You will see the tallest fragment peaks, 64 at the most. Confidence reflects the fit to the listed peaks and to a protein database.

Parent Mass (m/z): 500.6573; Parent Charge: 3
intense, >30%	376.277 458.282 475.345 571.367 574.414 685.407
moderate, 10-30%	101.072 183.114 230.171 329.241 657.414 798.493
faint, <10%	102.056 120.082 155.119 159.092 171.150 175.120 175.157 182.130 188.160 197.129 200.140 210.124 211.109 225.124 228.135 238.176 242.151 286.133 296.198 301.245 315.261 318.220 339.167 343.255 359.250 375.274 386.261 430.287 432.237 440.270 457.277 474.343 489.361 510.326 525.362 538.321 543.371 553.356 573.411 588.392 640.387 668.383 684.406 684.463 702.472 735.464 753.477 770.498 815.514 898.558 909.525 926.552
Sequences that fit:
* [+229.1629]-VELNLQVVK[+229.1629] - 99%
PTMs: a TMT 6/10/11-plex tag on the N-terminus and a TMT 6/10/11-plex tag on K9 | Chemical formula: C63[13C]8H124N14[15N]2O18 | Calculated mass: 1498.9489 Da | Precursor mass error: +0.8 ppm | Explained intensity: 87% | Protein: Phasin (phaP1, Q0KBV4) | Organism: Cupriavidus necator | Precursor neutral mass: 1498.950 Da | Cleavage: one end was not made by the enzyme | Residues the ladder does not order: none
Matched peaks:
* 101.072 = immonium Q
* 102.056 = immonium E
* 200.140 = int(LN-CO)
* 228.135 = int(LN)
* 230.171 = intact tag
* 238.176 = y2^2
* 242.151 = int(LQ)
* 301.245 = a1
* 329.241 = b1
* 359.250 = y1-NH3
* 376.277 = y1
* 430.287 = a2
* 440.270 = b2-H2O
* 458.282 = b2
* 475.345 = y2
* 543.371 = a3
* 553.356 = b3-H2O
* 571.367 = b3
* 574.414 = y3
* 657.414 = a4
* 668.383 = b4-NH3
* 684.463 = y4-H2O
* 685.407 = b4
* 702.472 = y4
* 770.498 = a5
* 798.493 = b5
* 898.558 = a6
* 909.525 = b6-NH3
* 926.552 = b6

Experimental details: Sample species: Cupriavidus necator H16. The sample: strain: H16; material: cells. Enzymatic digestion was performed using trypsin. Data were collected on Q Exactive. Charge deconvolution was applied to those fragments whose charge was readable.